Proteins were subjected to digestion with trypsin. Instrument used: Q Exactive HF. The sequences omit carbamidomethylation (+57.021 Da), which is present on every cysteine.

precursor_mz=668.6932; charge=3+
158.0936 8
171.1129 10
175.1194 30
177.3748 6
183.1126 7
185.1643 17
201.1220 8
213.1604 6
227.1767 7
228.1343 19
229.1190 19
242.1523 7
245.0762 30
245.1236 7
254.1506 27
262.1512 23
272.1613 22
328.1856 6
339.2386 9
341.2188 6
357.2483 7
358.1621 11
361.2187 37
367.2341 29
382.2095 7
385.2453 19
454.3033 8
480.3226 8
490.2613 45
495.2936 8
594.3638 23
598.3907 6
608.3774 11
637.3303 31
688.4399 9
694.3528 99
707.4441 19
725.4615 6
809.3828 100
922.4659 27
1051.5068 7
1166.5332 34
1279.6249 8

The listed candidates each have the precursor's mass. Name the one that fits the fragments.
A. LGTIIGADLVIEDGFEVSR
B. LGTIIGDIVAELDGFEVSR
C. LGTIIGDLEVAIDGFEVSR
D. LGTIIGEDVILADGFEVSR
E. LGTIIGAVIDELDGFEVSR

E = LGTIIGAVIDELDGFEVSR.

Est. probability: 0.99
Ions assigned: y1-NH3 (158.09), b2 (171.11), y1 (175.12), int(VI-CO) (185.16), int(ID-CO) (201.12), int(VI) (213.16), int(II) (227.18), int(GAV) (228.13), int(ID) (229.12), int(IGA) (242.15), int(DE) (245.08), y2-NH3 (245.12), b3-H2O (254.15), y2 (262.15), b3 (272.16), int(VID) (328.19), int(IGAV) (341.22), a4 (357.25), int(IDE) (358.16), y3 (361.22), b4-H2O (367.23), b4 (385.25), b5-H2O (480.32), y4 (490.26), b7-H2O (608.38), y5 (637.33), y6 (694.35), b8-H2O (707.44), b8 (725.46), y7 (809.38), y8 (922.47), y9 (1051.51), y10 (1166.53), y11 (1279.62)